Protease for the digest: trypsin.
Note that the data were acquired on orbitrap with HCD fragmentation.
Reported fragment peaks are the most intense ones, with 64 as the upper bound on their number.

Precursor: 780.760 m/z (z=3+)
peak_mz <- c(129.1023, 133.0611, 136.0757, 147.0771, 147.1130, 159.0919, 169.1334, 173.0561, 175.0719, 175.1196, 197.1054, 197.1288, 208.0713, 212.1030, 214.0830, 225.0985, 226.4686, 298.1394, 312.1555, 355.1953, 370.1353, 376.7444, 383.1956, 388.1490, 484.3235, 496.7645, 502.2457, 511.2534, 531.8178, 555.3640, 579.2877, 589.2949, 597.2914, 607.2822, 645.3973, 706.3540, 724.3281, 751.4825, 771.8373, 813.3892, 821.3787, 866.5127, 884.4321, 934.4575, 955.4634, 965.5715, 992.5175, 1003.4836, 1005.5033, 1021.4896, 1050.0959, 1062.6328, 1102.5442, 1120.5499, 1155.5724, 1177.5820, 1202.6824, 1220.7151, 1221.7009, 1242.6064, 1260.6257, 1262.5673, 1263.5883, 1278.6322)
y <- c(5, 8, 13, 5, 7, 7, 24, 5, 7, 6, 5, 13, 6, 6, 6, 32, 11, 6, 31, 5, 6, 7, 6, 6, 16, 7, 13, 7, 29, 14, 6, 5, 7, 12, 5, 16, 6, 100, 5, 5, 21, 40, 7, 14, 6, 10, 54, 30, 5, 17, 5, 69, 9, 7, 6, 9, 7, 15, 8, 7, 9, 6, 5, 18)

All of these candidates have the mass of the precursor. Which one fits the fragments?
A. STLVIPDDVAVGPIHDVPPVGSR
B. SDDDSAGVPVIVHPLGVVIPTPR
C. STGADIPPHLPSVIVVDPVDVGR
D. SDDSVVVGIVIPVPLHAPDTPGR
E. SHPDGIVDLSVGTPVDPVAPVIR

Candidate E. The counts of b and y ions that match are 1 for A, 2 for B, 1 for C, 1 for D and 20 for E.

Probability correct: 0.99
Fragment annotation:
mz,ion
169.13,int. PV-CO
173.06,int. DG
175.12,y1
197.11,a2
197.13,int. PV
225.10,b2
312.16,int. PVD
355.20,int. VGTP
383.20,int. PDGI
484.32,y4
502.25,b10-H2O^2
511.25,b10^2
531.82,y10^2
555.36,y5
579.29,a6
589.29,b12^2
597.29,int. PDGIVD
607.28,b6
706.35,b7
751.48,y7
821.38,b8
866.51,y8
934.46,b9
965.57,y9
1003.48,b10-H2O
1021.49,b10
1062.63,y10
1102.54,b11-H2O
1120.55,b11
1177.58,b12
1202.68,y12-H2O
1220.72,y12
1260.63,b13-H2O
1278.63,b13